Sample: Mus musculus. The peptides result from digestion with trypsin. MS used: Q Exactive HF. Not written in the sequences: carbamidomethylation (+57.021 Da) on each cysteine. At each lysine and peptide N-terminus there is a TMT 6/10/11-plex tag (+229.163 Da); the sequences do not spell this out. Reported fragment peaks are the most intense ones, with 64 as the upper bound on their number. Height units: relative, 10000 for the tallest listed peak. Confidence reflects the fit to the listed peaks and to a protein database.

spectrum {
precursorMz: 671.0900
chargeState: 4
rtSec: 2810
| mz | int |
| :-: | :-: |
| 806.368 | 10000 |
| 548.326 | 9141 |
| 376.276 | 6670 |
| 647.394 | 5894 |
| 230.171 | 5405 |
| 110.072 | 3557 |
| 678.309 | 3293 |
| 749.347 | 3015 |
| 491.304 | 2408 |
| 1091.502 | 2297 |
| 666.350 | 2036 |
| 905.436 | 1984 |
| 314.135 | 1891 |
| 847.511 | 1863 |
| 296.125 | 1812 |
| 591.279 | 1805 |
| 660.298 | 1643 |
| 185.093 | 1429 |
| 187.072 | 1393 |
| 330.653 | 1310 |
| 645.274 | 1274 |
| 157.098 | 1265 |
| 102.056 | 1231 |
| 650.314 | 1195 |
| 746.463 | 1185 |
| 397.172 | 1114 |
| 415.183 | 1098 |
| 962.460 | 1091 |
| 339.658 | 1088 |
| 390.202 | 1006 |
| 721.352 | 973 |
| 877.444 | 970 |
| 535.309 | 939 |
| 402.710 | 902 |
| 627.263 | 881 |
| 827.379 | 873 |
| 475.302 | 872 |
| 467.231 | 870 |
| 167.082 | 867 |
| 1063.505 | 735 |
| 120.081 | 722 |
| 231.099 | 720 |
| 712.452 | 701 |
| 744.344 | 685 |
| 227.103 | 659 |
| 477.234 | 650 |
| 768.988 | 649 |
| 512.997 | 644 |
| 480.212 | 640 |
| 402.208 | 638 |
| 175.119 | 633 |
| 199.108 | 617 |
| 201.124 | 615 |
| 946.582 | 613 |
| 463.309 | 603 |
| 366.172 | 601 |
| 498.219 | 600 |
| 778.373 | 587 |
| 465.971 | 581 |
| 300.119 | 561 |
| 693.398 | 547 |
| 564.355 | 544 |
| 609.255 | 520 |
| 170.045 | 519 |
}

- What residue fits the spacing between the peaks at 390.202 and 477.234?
  The separation is 87.032, consistent with serine (S) at residue mass 87.032.

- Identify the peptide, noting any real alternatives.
    CSNSAGVGEPSETTEVTVVGDK | very high, 99%

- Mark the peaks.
  376.276 y(1)
491.304 y(2)
548.326 y(3)
647.394 y(4)
746.463 y(5)
847.511 y(6)
946.582 y(7)
390.202 b(1)
477.234 b(2)
591.279 b(3)
678.309 b(4)
749.347 b(5)
806.368 b(6)
905.436 b(7)
962.460 b(8)
1091.502 b(9)
660.298 b(4)-H2O
650.314 a(4)
721.352 a(5)
778.373 a(6)
877.444 a(7)
1063.505 a(9)
157.098 internal-GV
167.082 internal-PS-H2O
185.093 internal-PS
187.072 internal-GE
199.108 internal-EP-CO
201.124 internal-VT
227.103 internal-EP
231.099 internal-ET
296.125 internal-EPS-H2O
314.135 internal-EPS
415.183 internal-PSET
645.274 internal-PSETTE
102.056 immonium E
230.171 tag ion

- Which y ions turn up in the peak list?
  y1, y2, y3, y4, y5, y6 and y7.

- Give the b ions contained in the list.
  b1, b2, b3, b4, b5, b6, b7, b8 and b9.